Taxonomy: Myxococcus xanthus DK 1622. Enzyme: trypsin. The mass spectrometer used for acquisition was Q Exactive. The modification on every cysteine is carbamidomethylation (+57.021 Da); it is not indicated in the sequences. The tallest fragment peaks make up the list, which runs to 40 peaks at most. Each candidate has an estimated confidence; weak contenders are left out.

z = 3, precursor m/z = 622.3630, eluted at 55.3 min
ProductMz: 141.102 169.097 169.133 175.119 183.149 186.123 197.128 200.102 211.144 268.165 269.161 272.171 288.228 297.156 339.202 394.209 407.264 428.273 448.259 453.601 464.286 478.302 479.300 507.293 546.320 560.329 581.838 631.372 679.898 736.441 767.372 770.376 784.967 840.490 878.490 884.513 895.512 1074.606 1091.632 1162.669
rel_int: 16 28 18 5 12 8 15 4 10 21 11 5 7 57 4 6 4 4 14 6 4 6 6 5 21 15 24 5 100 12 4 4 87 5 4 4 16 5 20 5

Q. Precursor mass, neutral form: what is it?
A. 1864.067 Da, found by subtracting 1.00728 from the m/z and multiplying the difference by 3.

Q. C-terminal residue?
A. Arginine (R)

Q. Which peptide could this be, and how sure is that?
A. PAQPLPVAPVPVAAERPR
Match probability: 99%
Other candidates: nothing close

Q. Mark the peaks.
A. a2 141.102, b2 169.097, internal PV-28 169.133, y1 175.119, internal PL-28 183.149, internal PV 197.128, internal AQ 200.102, internal PL 211.144, internal PVA 268.165, a3 269.161, y2 272.171, b3 297.156, internal QPL 339.202, b4 394.209, internal PLPV 407.264, y3 428.273, y8^2 448.259, internal PVAPV 464.286, internal PLPVA 478.302, a5 479.300, b5 507.293, y10^2 546.320, y11^2 581.838, y12^2 631.372, y13^2 679.898, y14^2 736.441, y15^2 784.967, y16-17^2 840.490, y8-17 878.490, y17^2 884.513, y8 895.512, y10-17 1074.606, y10 1091.632, y11 1162.669

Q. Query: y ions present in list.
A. y1, y2, y3, y8, y10, y11, y12, y13, y14, y15 and y17.

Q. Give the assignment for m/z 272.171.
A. m/z 272.171: y2, the last 2 residues (PR), charge 1+.

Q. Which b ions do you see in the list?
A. b2, b3, b4 and b5.